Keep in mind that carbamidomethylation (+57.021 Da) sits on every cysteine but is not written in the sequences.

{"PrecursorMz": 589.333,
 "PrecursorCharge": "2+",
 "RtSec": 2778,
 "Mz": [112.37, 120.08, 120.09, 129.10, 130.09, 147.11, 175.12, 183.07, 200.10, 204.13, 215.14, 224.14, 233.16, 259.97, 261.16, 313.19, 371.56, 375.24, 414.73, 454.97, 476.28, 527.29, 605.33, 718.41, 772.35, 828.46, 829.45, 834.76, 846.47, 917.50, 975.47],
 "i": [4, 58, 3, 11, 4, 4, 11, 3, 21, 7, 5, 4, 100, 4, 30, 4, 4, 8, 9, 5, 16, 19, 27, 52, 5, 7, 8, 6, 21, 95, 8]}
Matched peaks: 175.12 -> y1, 375.24 -> y3, 476.28 -> y4, 605.33 -> y5, 718.41 -> y6, 846.47 -> y7, 917.50 -> y8, 261.16 -> b2, 828.46 -> y7-H2O, 829.45 -> y7-NH3, 414.73 -> y7-H2O^2, 233.16 -> a2, 200.10 -> internal AQ, 313.19 -> internal IAQ, 120.08 -> F immonium
Candidates:
#1 FIAQLQ(+0.98)TSIR (near certain)
Mods: deamidation on Q6; Molecular formula: C53H88N14O16; Protein match: Polyamine-modulated factor 1 (PMF1, Q6P1K2); Location: 80-89; Taxon: Homo sapiens

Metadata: Biological source: Homo sapiens. Protease: trypsin. Precursors were fragmented using HCD.